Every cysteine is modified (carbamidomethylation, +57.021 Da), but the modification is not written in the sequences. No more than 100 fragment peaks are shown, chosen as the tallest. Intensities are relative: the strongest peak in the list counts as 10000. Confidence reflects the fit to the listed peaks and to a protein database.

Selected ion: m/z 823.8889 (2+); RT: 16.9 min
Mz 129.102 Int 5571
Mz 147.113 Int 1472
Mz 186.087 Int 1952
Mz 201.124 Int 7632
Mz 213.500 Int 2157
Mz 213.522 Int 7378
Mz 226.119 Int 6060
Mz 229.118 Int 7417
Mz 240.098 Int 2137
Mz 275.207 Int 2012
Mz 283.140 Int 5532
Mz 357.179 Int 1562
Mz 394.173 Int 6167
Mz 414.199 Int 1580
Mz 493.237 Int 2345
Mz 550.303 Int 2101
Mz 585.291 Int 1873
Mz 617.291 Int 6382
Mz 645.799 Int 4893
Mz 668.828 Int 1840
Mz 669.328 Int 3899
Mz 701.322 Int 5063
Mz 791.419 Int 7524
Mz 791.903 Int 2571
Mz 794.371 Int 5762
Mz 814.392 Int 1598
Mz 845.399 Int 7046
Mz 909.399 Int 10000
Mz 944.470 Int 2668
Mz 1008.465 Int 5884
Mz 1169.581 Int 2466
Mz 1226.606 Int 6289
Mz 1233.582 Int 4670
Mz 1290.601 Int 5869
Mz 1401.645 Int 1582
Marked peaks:
mz,ion
147.113,y1 +K
275.207,y2 +K
550.303,y4 +QM(ox)
794.371,y6 +ED
909.399,y7 +D
1008.465,y8 +V
1233.582,y10 +PQ
617.291,y10++
1290.601,y11 +G
645.799,y11++
229.118,b2 +VE
357.179,b3 +Q
414.199,b4 +G
129.102,y1-H2O
845.399,y7-CH4SO
944.470,y8-CH4SO
1169.581,y10-CH4SO
585.291,y10-CH4SO++
1226.606,y11-CH4SO
1401.645,y12-NH3
701.322,y12-NH3++
493.237,b5-H2O
201.124,a2
186.087,int(QG)
226.119,int(PQ)
283.140,int(QGP)
Peptide: VEQGPQVDEDQM(ox)KK - confident
Mods: oxidation on M12
Formula: C67H111N19O27S
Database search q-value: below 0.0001
Protein's organism: Dreissena polymorpha
Measured neutral mass: 1645.763 Da

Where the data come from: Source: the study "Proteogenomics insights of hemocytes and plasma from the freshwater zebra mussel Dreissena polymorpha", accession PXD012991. The material is from Dreissena polymorpha. Enzyme: trypsin. Instrument for these spectra: Q Exactive.